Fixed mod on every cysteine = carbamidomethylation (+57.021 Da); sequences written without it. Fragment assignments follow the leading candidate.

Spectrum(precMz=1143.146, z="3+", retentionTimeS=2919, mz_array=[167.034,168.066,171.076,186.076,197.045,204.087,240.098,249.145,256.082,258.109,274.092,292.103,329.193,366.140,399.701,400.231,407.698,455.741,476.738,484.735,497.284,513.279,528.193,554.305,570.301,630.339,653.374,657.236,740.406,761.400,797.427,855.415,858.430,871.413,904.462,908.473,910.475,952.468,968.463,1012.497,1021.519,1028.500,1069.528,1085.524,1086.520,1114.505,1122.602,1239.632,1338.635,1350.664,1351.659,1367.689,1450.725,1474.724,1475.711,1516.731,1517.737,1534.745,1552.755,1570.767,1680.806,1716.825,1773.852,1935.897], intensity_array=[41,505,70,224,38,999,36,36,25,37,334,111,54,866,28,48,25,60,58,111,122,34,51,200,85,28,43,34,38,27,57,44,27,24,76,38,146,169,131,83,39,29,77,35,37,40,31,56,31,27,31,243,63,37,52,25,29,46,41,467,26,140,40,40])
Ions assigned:
168.066  HexNAc-2H2O
186.076  HexNAc-H2O
204.087  HexNAc
274.092  NeuAc-H2O
292.103  NeuAc
366.140  HexHexNAc
528.193  Hex2HexNAc
657.236  HexHexNAcNeuAc
761.400  y7
908.473  y8
968.463  Y3 2+
1021.519  b9
1122.602  y10
1367.689  Y0
1570.767  Y1
1716.825  Y1+Fuc
1773.852  Y2
1935.897  Y3
Proposed sequence: N(+2059.73)MTLFSDLVAEK (probable)
Mods: an N-glycan of composition HexNAc4Hex5Fuc1NeuAc1 on N1
Calculated mass: 3426.4152 Da
Explained intensity: 63%
Measured neutral mass: 3426.416 Da
Order not shown by the fragments: N1-M2, T3-L4, S6-V9, A10-K12

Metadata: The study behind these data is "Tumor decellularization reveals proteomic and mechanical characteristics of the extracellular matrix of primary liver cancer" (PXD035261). Organism: Homo sapiens. The sample was digested using trypsin. Run on Orbitrap Fusion Lumos, fragmented with HCD.